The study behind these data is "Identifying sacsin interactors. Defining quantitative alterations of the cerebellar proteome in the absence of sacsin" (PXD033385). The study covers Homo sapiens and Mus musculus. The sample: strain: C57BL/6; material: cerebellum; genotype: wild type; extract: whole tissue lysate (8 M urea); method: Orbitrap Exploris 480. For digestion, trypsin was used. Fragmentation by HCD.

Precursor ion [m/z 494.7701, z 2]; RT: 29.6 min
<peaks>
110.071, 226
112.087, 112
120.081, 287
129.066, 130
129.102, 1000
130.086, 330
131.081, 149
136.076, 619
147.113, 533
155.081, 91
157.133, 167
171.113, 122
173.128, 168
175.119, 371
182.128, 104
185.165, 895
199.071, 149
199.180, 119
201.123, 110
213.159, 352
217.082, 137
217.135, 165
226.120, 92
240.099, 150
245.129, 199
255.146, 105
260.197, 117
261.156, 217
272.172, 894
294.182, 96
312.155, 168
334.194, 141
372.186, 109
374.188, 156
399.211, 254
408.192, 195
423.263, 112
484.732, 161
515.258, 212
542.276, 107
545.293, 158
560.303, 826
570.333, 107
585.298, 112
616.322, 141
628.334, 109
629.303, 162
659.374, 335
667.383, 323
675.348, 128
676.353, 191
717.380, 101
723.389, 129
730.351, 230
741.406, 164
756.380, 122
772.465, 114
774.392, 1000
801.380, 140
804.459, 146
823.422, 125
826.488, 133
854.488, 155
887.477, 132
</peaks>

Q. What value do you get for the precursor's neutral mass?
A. Neutral mass = 2 × (m/z − 1.00728) = 987.526 Da.

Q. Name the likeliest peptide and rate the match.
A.
1. ESLVGLENK | 99%

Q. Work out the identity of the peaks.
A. 129.102 [y1-H2O]; 560.303 [y5]; 147.113 [y1]; 659.374 [y6]; 130.086 [y1-NH3]; 261.156 [y2]; 312.155 [b3-H2O]; 199.071 [b2-H2O]; 217.082 [b2]; 372.186 [y3-H2O]

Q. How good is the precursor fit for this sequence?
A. The computed m/z is 494.7691; the error is therefore +2.0 ppm.

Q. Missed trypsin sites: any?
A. No, none.

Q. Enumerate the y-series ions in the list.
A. y1, y2, y5 and y6.

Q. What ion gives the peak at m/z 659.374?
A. m/z 659.374 is identified as y6, representing the last 6 residues (VGLENK), charge 1+.